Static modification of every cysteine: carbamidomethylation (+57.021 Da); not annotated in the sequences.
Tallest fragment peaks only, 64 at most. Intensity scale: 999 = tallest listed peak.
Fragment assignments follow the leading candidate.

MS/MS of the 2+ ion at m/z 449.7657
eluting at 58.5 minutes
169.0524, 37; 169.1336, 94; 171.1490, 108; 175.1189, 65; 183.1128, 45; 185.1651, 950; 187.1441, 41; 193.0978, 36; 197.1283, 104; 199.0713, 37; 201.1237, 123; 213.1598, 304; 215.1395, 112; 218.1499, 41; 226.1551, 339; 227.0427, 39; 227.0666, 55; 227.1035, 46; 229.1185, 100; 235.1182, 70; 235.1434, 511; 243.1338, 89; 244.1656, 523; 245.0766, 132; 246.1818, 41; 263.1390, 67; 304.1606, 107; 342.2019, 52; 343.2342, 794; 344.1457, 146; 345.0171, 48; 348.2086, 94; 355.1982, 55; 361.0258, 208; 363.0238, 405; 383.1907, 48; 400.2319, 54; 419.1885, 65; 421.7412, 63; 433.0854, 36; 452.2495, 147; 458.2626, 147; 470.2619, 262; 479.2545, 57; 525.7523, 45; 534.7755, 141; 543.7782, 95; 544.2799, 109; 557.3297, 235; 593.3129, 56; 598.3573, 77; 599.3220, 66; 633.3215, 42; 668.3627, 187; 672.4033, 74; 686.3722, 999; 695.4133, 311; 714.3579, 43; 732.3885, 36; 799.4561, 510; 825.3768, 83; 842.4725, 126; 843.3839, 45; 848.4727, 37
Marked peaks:
mz,ion
246.1818,y2
343.2342,y3
458.2626,y4
557.3297,y5
686.3722,y6
799.4561,y7
400.2319,y7(2+)
213.1598,b2
342.2019,b3
668.3627,y6-H2O
185.1651,a2
169.1336,PV-CO internal
197.1283,PV internal
201.1237,EV-CO internal
215.1395,LE-CO internal
229.1185,EV internal
243.1338,LE internal
344.1457,EVD internal
Proposed peptides:
1. VLEVDPVK: confident
Modified residues: none; Molecular formula: C41H71N9O13; Theoretical neutral mass: 897.5171 Da; Error: -0.3 ppm; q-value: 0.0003; Taxon: Aquifex aeolicus; Measured neutral mass: 897.517 Da; Residues the ladder does not order: V7-K8
Probably co-isolated: YVEDFPKPEPK [z=3] - y2 244.1656, b2 263.1390, y4 470.2619, y5 598.3573, y6 695.4133, y7 842.4725

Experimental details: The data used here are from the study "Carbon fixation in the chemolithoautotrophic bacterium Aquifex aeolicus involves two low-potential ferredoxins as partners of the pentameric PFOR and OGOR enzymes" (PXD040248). Organism(s): Aquifex aeolicus. Conditions of this sample: strain: VF5; material: cells; medium: SME mineral medium with H2/CO2 and thiosulfate; time: late exponential phase; extract: soluble fraction. Proteins were subjected to digestion with trypsin. Run on Q Exactive, fragmented with HCD.